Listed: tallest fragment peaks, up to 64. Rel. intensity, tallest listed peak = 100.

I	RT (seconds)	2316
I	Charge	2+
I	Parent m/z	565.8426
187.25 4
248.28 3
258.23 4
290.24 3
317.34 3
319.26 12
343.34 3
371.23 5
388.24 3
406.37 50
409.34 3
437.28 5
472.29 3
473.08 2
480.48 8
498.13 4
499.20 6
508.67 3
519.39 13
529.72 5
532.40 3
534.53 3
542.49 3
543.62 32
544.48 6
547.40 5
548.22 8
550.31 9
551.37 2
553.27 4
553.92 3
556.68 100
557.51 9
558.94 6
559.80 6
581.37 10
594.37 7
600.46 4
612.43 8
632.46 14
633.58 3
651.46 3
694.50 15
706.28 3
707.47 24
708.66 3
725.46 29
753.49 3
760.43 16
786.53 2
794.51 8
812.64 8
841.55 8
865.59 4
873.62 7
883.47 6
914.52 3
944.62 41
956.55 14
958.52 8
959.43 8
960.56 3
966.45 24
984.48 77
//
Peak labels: y2 +TK 248.28, y3 +A 319.26, y4 +S 406.37, y5 +I 519.39, y6 +L 632.46, y7 +Q 760.43, y8 +L 873.62, y9 +A 944.62, b2 +SV 187.25, b3 +A 258.23, b4 +L 371.23, b6 +QL 612.43, b7 +I 725.46, b8 +S 812.64, b10 +AT 984.48, y4-H2O 388.24, b6-H2O 594.37, b7-H2O 707.47, b8-H2O 794.51, b9-H2O 865.59, a4 343.34, precursor-H2O++ 556.68, y6 isotope 633.58, b7-H2O isotope 708.66
Proposed peptide: SVALQLISATK
Probability: 99%
PTMs: none
Chemical formula: C50H91N13O16
Order taken from the database: S1-V2

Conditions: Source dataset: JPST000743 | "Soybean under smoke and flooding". Sample details: organism: Glycine max. Enzyme: trypsin. The mass spectrometer used for acquisition was LTQ Orbitrap. Fragments were measured at unit resolution, so match them within 0.5 m/z.